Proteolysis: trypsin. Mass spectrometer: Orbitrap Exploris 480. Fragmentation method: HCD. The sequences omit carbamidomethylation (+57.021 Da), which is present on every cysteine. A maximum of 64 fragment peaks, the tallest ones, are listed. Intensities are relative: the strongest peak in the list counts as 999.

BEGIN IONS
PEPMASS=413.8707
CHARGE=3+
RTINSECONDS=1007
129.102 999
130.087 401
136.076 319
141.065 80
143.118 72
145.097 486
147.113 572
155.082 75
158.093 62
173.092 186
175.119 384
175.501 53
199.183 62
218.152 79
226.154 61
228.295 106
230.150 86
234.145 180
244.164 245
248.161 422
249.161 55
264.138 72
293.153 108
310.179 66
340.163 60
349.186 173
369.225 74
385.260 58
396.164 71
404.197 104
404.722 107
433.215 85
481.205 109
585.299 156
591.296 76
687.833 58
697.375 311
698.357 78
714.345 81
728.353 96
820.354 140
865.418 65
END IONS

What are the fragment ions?
y_1-H2O at 129.102, y_1-NH3 at 130.087, a_2 at 145.097, y_1 at 147.113, b_2-H2O at 155.082, b_2 at 173.092, y_2-H2O at 230.150, y_2 at 248.161, int(TTH) at 340.163, y_7++ at 433.215, int(HDLD) at 481.205, y_5 at 591.296, y_6 at 728.353, y_7 at 865.418

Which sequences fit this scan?
TATTHHDLDTK, 0.99

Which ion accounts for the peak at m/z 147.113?
The signal at m/z 147.113 corresponds to y_1, namely the last residue (K), charge 1+.